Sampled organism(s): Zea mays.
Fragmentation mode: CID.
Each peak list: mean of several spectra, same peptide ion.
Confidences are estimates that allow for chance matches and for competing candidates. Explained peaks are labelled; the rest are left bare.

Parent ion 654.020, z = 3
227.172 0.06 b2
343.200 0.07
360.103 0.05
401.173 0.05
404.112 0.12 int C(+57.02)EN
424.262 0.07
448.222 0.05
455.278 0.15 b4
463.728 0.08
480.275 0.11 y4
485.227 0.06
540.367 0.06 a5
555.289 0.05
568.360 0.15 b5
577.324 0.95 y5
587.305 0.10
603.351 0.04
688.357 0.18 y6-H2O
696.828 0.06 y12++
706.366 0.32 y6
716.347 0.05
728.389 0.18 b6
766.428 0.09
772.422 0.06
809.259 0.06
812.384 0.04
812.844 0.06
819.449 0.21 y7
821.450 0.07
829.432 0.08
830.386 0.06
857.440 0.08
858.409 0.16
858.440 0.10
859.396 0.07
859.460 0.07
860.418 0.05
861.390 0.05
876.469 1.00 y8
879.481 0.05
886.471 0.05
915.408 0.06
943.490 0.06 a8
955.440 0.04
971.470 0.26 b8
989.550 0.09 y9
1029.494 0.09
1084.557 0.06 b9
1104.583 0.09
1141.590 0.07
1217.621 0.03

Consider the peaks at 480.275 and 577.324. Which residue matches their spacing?
A gap of 97.049 fits proline (P), residue mass 97.053.

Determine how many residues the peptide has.
The peptide has 17 residues.

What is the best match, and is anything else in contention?
#1 LLDLLC(+57.02)ENLGLEPGYLK - 99%

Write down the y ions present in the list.
y4, y5, y6, y7, y8, y9 and y12.

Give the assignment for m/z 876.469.
m/z 876.469 is labelled y8, which refers to the last 8 residues (GLEPGYLK), charge 1+.